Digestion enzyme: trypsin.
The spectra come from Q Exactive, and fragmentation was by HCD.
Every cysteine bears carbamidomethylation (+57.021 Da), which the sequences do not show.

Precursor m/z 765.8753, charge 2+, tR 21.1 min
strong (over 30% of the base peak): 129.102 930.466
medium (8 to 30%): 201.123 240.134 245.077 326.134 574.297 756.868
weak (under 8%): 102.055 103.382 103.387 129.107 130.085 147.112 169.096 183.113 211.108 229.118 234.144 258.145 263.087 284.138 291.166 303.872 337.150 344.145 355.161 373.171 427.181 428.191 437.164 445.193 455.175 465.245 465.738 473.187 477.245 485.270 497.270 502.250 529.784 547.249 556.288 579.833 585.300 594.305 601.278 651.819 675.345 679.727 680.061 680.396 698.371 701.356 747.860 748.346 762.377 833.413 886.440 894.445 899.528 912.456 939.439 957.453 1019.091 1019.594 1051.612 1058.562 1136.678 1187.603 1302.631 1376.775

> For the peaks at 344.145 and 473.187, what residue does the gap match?
The observed gap, 129.042, agrees with the residue mass of glutamate (E), 129.043.

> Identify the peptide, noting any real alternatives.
{"EVDEKPASTPWGSK": 0.99}

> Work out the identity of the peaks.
{"a1": 102.055, "y1-H2O": 129.102, "y1-NH3": 130.085, "y1": 147.112, "int. PA": 169.096, "a2": 201.123, "b2-H2O": 211.108, "b2": 229.118, "y2": 234.144, "int. EK-H2O": 240.134, "int. DE": 245.077, "int. EK": 258.145, "int. PW": 284.138, "y3": 291.166, "b3-H2O": 326.134, "b3": 344.145, "int. DEK-H2O": 355.161, "int. DEK": 373.171, "int. PWGS": 428.191, "a4": 445.193, "b4-H2O": 455.175, "y9^2+": 465.738, "b4": 473.187, "y4": 477.245, "y10^2+": 529.784, "y5-H2O": 556.288, "y5": 574.297, "y11-H2O^2+": 585.300, "y11^2+": 594.305, "b5": 601.278, "y12^2+": 651.819, "y6": 675.345, "y13^2+": 701.356, "precursor-H2O^2+": 756.868, "y7": 762.377, "y8": 833.413, "y9-H2O": 912.456, "y9": 930.466, "b9-H2O": 939.439, "b9": 957.453, "y10": 1058.562, "y11": 1187.603, "y12": 1302.631}

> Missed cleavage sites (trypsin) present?
None present.

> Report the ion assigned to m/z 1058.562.
It is y10 at m/z 1058.562: the last 10 residues (KPASTPWGSK), charge 1+.